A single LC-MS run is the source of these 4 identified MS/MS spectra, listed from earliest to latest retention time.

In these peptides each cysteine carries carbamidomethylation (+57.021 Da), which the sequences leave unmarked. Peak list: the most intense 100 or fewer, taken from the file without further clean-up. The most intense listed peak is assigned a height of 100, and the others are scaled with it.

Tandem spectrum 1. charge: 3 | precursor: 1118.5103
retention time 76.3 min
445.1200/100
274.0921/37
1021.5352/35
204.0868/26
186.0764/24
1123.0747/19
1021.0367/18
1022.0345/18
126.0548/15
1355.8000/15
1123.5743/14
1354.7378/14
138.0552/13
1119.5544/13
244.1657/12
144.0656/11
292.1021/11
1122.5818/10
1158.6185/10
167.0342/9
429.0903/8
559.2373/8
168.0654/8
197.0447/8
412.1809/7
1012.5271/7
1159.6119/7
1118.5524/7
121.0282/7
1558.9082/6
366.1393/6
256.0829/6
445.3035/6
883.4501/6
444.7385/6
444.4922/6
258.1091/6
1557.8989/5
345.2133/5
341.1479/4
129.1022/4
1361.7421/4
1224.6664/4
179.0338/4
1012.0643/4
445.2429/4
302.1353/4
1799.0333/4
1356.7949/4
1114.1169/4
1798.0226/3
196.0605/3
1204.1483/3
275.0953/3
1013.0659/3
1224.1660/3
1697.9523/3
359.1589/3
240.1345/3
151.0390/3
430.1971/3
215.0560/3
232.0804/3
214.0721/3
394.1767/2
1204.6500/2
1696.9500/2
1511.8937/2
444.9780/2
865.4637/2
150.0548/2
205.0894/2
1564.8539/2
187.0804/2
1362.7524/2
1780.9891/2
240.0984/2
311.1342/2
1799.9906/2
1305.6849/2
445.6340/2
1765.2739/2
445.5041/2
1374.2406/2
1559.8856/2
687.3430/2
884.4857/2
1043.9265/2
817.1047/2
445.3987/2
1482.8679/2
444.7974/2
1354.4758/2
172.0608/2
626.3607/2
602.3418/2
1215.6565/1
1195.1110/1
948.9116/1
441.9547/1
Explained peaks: y(1)-H2O+ = 129.1022 | HexNAc fragment = 138.0552 | HexNAc fragment = 144.0656 | HexNAc-2H2O = 168.0654 | HexNAc-H2O = 186.0764 | HexNAc-H2O iso1 = 187.0804 | HexNAc = 204.0868 | HexNAc iso1 = 205.0894 | b(2)-H2O+ = 240.0984 | y(2)+ = 244.1657 | b(2)+ = 258.1091 | NeuAc-H2O = 274.0921 | NeuAc-H2O iso1 = 275.0953 | NeuAc = 292.1021 | int TAE = 302.1353 | b(3)-H2O+ = 341.1479 | y(3)+ = 345.2133 | b(3)+ = 359.1589 | HexHexNAc = 366.1393 | b(4)-H2O+ = 412.1809 | b(4)+ = 430.1971 | b(5)+ = 559.2373 | b(6)+ = 687.3430 | b(8)+ = 883.4501 | Y0++ = 1021.0367 | Y0++ iso1 = 1021.5352 | Y0++ iso2 = 1022.0345 | Y1++ = 1122.5818 | Y1++ iso1 = 1123.0747 | Y1++ iso2 = 1123.5743 | y(11)+ = 1158.6185 | y(11)+ iso1 = 1159.6119 | y(13)+ = 1354.7378
Match: EQTAEKPVPALSSTAWTPK plus O-linked sugar of composition HexNAc2Hex2NeuAc2 (+1312.455 Da), site not determined, probability 90%

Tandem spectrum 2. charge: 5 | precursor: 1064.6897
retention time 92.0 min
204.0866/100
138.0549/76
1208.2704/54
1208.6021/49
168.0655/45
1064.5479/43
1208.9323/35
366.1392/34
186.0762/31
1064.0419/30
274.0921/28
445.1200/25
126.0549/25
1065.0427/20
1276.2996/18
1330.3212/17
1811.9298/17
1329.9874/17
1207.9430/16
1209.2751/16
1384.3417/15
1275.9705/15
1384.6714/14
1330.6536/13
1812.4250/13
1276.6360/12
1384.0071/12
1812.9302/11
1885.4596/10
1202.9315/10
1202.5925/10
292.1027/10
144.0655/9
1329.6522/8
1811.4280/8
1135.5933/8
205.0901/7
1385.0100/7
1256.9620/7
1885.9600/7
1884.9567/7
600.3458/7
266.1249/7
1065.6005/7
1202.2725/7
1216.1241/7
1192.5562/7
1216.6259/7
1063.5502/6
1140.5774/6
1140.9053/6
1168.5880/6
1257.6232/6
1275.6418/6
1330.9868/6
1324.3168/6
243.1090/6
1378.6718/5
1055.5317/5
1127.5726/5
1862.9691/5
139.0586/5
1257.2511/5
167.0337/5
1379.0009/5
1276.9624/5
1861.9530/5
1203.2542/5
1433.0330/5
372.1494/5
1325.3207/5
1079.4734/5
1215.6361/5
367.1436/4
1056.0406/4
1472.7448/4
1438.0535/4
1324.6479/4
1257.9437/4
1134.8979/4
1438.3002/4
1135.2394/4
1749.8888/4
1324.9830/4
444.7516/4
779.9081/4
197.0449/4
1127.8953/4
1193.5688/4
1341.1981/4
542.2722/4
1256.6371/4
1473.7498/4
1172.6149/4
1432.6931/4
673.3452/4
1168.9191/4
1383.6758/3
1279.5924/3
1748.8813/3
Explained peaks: HexNAc fragment = 138.0549 | HexNAc fragment iso1 = 139.0586 | HexNAc fragment = 144.0655 | HexNAc-2H2O = 168.0655 | HexNAc-H2O = 186.0762 | HexNAc = 204.0866 | HexNAc iso1 = 205.0901 | b(2)+ = 243.1090 | HexHexNAc = 366.1392 | HexHexNAc iso1 = 367.1436 | b(3)+ = 372.1494 | y(14)++ = 779.9081 | b(9)+ = 1079.4734 | b(10)+ = 1192.5562 | b(10)+ iso1 = 1193.5688 | Y1+++ = 1207.9430 | Y1+++ iso1 = 1208.2704 | Y1+++ iso2 = 1208.6021 | Y1+++ iso3 = 1208.9323 | Y1+Fuc+++ = 1256.6371 | Y1+Fuc+++ iso1 = 1256.9620 | Y2+++ = 1275.6418 | Y2+++ iso1 = 1275.9705 | Y2+++ iso2 = 1276.2996 | Y2+++ iso3 = 1276.6360 | b(11)+ = 1279.5924 | Y2+Fuc+++ = 1324.3168 | Y2+Fuc+++ iso1 = 1324.6479 | Y2+Fuc+++ iso2 = 1324.9830 | Y2+Fuc+++ iso3 = 1325.3207 | Y3+++ = 1329.6522 | Y3+++ iso1 = 1329.9874 | Y3+++ iso2 = 1330.3212 | Y3+++ iso3 = 1330.6536 | Y4+++ = 1383.6758 | Y4+++ iso1 = 1384.0071 | Y4+++ iso2 = 1384.3417 | Y4+++ iso3 = 1384.6714
Match: NQELEDNVHISPNGSIITIVGTRPSNHGTYR, glycosylated (about 1899 Da of glycan, composition uncertain), taking the precursor as the M+2 isotope peak, probability 90%

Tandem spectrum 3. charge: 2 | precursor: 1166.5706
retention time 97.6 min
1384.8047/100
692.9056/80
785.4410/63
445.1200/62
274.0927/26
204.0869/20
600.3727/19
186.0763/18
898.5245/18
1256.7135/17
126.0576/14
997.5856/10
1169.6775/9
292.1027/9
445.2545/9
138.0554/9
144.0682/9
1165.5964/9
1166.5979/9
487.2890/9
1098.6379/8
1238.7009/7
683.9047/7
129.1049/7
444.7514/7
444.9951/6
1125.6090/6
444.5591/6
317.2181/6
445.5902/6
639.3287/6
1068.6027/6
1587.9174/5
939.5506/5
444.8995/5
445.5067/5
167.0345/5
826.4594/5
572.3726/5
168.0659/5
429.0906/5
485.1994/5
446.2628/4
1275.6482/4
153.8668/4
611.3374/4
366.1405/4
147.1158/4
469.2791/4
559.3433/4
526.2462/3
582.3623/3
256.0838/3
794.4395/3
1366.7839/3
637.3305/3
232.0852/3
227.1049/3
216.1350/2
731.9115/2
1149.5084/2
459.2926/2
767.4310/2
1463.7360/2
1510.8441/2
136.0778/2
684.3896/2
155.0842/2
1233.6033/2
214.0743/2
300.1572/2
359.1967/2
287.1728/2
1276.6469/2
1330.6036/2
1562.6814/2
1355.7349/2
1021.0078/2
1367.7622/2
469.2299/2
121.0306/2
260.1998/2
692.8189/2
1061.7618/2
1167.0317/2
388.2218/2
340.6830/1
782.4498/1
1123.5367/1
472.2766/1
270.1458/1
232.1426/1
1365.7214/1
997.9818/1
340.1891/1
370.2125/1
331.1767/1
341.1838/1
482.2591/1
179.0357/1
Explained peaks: HexNAc fragment = 138.0554 | HexNAc fragment = 144.0682 | HexNAc-2H2O = 168.0659 | HexNAc-H2O = 186.0763 | HexNAc = 204.0869 | b(2)+ = 216.1350 | int PE = 227.1049 | y(2)+ = 260.1998 | b(3)-NH3+ = 270.1458 | NeuAc-H2O = 274.0927 | b(3)+ = 287.1728 | NeuAc = 292.1027 | int IEG = 300.1572 | y(3)+ = 317.2181 | int IPE = 340.1891 | HexHexNAc = 366.1405 | b(4)-H2O+ = 370.2125 | b(4)+ = 388.2218 | a(5)+ = 459.2926 | int PEIE = 469.2299 | b(5)-H2O+ = 469.2791 | b(5)+ = 487.2890 | y(5)+ = 559.3433 | b(6)-H2O+ = 582.3623 | b(6)+ = 600.3727 | b(12)-NH3++ = 611.3374 | Y0++ = 692.9056 | y(7)-H2O+ = 767.4310 | y(7)+ = 785.4410 | Y1++ = 794.4395 | b(8)+ = 826.4594 | y(8)+ = 898.5245 | b(9)+ = 939.5506 | y(9)+ = 997.5856 | b(10)+ = 1068.6027 | y(10)+ = 1098.6379 | b(11)+ = 1125.6090 | y(11)+ = 1169.6775 | b(12)+ = 1238.7009 | y(12)+ = 1256.7135 | Y0+ = 1384.8047
Match: KSATVIPEIEGIK with O-linked sugar of composition HexNAc1Hex1NeuAc2 (+947.323 Da) (unlocalised), probability 90%

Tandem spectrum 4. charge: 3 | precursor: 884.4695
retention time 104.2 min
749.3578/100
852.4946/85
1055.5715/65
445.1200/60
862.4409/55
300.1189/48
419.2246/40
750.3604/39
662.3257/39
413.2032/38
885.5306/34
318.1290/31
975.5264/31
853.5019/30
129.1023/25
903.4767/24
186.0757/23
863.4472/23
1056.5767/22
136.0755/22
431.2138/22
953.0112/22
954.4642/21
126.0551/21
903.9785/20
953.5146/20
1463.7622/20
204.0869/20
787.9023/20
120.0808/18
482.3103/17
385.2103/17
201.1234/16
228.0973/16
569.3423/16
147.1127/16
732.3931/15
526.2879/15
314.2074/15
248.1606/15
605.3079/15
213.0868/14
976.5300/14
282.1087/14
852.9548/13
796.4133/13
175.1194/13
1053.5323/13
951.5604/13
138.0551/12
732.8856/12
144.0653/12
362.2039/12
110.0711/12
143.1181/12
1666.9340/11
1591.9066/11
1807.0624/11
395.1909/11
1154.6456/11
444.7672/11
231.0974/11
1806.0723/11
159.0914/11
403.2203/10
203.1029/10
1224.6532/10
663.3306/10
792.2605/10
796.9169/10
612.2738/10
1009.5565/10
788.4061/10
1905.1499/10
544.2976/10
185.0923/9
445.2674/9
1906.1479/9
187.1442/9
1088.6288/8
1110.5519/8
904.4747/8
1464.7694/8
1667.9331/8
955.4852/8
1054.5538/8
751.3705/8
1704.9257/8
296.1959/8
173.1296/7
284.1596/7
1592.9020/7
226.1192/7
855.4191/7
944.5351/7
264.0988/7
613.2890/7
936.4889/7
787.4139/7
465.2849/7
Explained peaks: immonium H = 110.0711 | HexNAc fragment = 138.0551 | HexNAc fragment = 144.0653 | y(1)+ = 175.1194 | HexNAc-H2O = 186.0757 | a(2)+ = 203.1029 | HexNAc = 204.0869 | b(2)-H2O+ = 213.0868 | b(2)+ = 231.0974 | int VPS = 284.1596 | int SLI-H2O = 296.1959 | b(3)-H2O+ = 300.1189 | int SLI = 314.2074 | b(3)+ = 318.1290 | a(4)+ = 403.2203 | b(4)-H2O+ = 413.2032 | b(4)+ = 431.2138 | y(4)-NH3+ = 465.2849 | y(4)+ = 482.3103 | b(5)-H2O+ = 526.2879 | b(5)+ = 544.2976 | y(5)+ = 569.3423 | y(15)++ = 732.3931 | y(16)-H2O++ = 787.4139 | y(16)-NH3++ = 787.9023 | y(16)-NH3++ iso1 = 788.4061 | y(16)++ = 796.4133 | y(16)++ iso1 = 796.9169 | y(8)+ = 852.4946 | y(17)++ = 852.9548 | y(8)+ iso1 = 853.5019 | y(18)++ = 903.4767 | y(18)++ iso1 = 903.9785 | y(18)++ iso2 = 904.4747 | y(9)+ = 951.5604 | y(19)++ = 953.0112 | y(19)++ iso1 = 953.5146 | y(20)++ = 1009.5565 | y(10)+ = 1088.6288 | Y0++ = 1224.6532 | y(15)+ = 1463.7622 | y(15)+ iso1 = 1464.7694 | y(17)+ = 1704.9257
Match: ETSLIVTIQGSGSSHVPSVSPPIR with O-linked sugar of composition HexNAc1 (+203.079 Da); the site is not settled, probability 90%

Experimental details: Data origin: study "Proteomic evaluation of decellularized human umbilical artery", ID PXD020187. Material from Homo sapiens was analysed. Proteomic characterisation of human umbilical arteries before and after a detergent-based decellularization protocol, to judge preservation of extracellular matrix and cytoskeletal proteins for small diameter vascular grafts. Native (n=5) and decellularized (n=5) arteries were compared by label-free LC-MS/MS. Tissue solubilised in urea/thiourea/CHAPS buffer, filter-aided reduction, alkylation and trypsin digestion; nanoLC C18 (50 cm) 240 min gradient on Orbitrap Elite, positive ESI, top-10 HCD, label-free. Protease: trypsin. The experiment used HCD for fragmentation.